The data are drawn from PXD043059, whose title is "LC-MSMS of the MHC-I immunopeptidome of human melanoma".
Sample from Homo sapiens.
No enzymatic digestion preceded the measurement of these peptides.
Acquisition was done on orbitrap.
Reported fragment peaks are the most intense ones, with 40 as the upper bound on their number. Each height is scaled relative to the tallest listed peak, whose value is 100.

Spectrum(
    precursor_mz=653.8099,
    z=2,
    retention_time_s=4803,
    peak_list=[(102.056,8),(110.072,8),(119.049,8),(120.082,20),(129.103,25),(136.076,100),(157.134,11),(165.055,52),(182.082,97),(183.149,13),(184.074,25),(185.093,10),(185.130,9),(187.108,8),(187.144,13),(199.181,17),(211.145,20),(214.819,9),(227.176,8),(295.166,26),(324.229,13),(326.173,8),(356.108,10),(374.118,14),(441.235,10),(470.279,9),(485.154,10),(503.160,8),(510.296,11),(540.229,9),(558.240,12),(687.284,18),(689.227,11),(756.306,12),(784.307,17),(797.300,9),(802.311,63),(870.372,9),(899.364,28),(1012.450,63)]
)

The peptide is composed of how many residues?
The peptide has 11 residues.

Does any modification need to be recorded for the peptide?
No modification to report.

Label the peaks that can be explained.
y1 = 182.082, y2 = 295.166, b2 = 185.130, b5 = 558.240, b6 = 687.284, b7 = 802.311, b8 = 899.364, b9 = 1012.450, b5-H2O = 540.229, b7-H2O = 784.307, a2 = 157.134, int. PL-CO = 183.149, int. LI-CO = 199.181, int. PL = 211.145, int. LI = 227.176, int. PLI = 324.229, int. DPL = 326.173, int. DEE-H2O = 356.108, int. DEE = 374.118, int. DEEE = 503.160, imm E = 102.056, imm Y = 136.076

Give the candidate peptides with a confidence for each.
LADEEEDPLIY
Probability correct: 0.99
Next best: nothing close

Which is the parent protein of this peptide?
Serine/threonine-protein kinase mTOR (MTOR, P42345), residues 1222 to 1232.

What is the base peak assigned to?
The peak at m/z 136.076 is imm Y: the immonium ion of tyrosine.

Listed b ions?
b2, b5, b6, b7, b8 and b9.

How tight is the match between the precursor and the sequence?
Error in ppm: +5.8 (calculated m/z 653.8061).